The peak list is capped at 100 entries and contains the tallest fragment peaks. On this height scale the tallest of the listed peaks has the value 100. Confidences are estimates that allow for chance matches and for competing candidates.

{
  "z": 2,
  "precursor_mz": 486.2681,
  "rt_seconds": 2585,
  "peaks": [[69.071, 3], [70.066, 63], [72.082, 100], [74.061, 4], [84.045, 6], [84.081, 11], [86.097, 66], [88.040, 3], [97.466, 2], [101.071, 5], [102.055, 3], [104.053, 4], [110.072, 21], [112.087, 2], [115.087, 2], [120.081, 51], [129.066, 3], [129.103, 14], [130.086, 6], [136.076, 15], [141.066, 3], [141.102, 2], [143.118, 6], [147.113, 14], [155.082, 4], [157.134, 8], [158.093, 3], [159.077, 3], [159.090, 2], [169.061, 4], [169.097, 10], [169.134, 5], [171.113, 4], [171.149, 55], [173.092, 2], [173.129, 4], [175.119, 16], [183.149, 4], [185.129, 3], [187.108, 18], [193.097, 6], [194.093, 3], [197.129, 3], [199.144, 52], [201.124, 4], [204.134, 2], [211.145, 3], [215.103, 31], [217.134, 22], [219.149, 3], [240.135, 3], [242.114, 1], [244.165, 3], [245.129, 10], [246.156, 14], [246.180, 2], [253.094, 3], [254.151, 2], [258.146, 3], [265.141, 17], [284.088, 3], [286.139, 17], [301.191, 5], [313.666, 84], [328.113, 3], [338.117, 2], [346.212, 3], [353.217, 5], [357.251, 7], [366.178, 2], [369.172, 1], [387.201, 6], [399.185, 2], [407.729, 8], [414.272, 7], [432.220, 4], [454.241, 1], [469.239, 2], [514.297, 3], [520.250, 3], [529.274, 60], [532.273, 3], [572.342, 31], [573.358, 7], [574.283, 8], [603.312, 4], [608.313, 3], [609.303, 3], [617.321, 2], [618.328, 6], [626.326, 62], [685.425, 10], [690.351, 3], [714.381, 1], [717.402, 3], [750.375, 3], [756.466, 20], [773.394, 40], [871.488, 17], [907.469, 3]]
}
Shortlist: {"VVFPPGEAR": 0.99}
Formula: C45H70N12O12; Mass error: -2.0 ppm; Matched intensity: 57%; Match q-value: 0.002; Neutral mass: 970.522 Da; Order not fixed by the main ion series: G6-E7
Fragment annotation: 70.066 is imm(P); 72.082 is imm(V); 84.045 is imm(E-H2O); 102.055 is imm(E); 112.087 is imm(R-NH3); 120.081 is imm(F); 155.082 is int(PG); 158.093 is y1-NH3; 171.149 is a2; 175.119 is y1; 199.144 is b2; 217.134 is int(FP-CO); 245.129 is int(FP); 246.156 is y2; 265.141 is y5²⁺; 313.666 is y6²⁺; 346.212 is b3; 387.201 is y7²⁺; 432.220 is y4; 529.274 is y5; 608.313 is y6-H2O; 609.303 is y6-NH3; 626.326 is y6; 773.394 is y7

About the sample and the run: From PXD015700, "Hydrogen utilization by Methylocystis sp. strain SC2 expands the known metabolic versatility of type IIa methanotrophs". Source organism: Methylocystis hydrogenophila. Sample conditions: strain: SC2; material: cells. The protease here was trypsin. MS instrument: Q Exactive.